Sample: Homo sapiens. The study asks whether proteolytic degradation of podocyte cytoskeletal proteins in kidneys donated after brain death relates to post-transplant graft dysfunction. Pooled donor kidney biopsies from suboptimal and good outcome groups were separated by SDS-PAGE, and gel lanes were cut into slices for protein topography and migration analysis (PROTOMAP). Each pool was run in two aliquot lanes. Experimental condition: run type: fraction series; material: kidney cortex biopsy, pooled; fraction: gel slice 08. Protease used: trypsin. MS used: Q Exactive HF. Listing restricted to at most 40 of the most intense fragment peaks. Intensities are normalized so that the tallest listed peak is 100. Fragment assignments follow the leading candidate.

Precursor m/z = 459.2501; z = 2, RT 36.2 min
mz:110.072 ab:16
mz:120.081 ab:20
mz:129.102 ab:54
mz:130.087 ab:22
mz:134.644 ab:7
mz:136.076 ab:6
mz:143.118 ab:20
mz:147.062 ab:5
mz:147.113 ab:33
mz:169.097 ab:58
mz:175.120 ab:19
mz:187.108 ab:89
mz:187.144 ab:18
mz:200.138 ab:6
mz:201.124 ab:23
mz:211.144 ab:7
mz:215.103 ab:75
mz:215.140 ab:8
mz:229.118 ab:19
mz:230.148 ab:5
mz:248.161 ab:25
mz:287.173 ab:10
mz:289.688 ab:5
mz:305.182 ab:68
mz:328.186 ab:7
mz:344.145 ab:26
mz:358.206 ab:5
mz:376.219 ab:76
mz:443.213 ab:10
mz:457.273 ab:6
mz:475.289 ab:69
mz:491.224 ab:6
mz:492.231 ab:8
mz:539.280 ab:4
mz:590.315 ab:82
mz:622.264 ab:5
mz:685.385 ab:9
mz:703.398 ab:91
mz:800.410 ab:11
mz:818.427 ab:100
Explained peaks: y8 (818.427) | y7 (703.398) | a2 (187.108) | y6 (590.315) | y4 (376.219) | b2 (215.103) | y5 (475.289) | y3 (305.182) | y1-H2O (129.102) | y1 (147.113) | DLD internal (344.145) | y2 (248.161) | DL-CO internal (201.124) | y1-NH3 (130.087) | DL internal (229.118) | y8-H2O (800.410) | y3-H2O (287.173) | b4 (443.213) | y7-H2O (685.385) | b3 (328.186) | y5-H2O (457.273) | y2-H2O (230.148) | y4-H2O (358.206)
Shortlist: {"VDLDVAGTK": "99%"}
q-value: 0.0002
Organism: Homo sapiens
Residues the ladder does not order: none